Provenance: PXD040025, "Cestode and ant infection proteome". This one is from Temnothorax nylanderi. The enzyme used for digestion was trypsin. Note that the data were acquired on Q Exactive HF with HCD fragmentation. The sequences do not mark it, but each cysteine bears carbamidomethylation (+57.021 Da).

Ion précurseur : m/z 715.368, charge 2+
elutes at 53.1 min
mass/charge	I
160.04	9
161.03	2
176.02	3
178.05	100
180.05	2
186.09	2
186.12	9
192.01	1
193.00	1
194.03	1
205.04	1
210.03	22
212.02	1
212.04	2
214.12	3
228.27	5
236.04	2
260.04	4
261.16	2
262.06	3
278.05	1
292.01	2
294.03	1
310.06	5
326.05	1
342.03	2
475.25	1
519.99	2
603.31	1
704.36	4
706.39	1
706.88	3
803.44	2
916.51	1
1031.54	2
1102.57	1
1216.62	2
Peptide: NVNADIVTQDVNK
Chance of being right: 0.90
Also possible: n/a
Share of listed intensity explained: 14%
Precursor neutral mass: 1428.721 Da
Order not shown by the fragments: N1-V2, D10-V11, N12-K13
Interpreted peaks: 261.16 -> y2 +NK | 475.25 -> y4 +DV | 603.31 -> y5 +Q | 704.36 -> y6 +T | 803.44 -> y7 +V | 916.51 -> y8 +I | 1031.54 -> y9 +D | 1102.57 -> y10 +A | 1216.62 -> y11 +N | 214.12 -> b2 +NV | 186.12 -> a2